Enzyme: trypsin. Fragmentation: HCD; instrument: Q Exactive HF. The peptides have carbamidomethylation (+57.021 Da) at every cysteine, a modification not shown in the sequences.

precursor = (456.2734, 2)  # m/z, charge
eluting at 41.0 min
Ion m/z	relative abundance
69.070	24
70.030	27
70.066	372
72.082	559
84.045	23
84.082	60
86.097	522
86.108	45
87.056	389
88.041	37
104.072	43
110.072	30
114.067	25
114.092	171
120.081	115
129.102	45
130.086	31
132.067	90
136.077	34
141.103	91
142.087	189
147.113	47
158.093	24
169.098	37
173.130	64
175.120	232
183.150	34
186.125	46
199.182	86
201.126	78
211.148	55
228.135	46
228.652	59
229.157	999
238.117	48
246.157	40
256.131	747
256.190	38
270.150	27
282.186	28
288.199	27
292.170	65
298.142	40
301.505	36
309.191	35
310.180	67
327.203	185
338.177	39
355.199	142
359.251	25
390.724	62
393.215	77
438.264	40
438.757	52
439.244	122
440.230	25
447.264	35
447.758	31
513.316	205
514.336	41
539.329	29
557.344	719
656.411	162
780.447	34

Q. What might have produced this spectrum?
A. (+27.99)-LNVTPLAR (90%)

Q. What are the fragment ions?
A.
175.120	y1
246.157	y2
228.652	y4++
557.344	y5
656.411	y6
142.087	b1
256.131	b2
355.199	b3
158.093	y1-NH3
539.329	y5-H2O
238.117	b2-H2O
338.177	b3-NH3
114.092	a1
228.135	a2
327.203	a3
447.264	prec-H2O++
447.758	prec-NH3++
173.130	int(VT-CO)
201.126	int(VT)
70.066	imm. P
72.082	imm. V
86.097	imm. L/I
87.056	imm. N

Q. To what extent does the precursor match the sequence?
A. Calculation gives m/z 456.2691, hence an error of +9.5 ppm.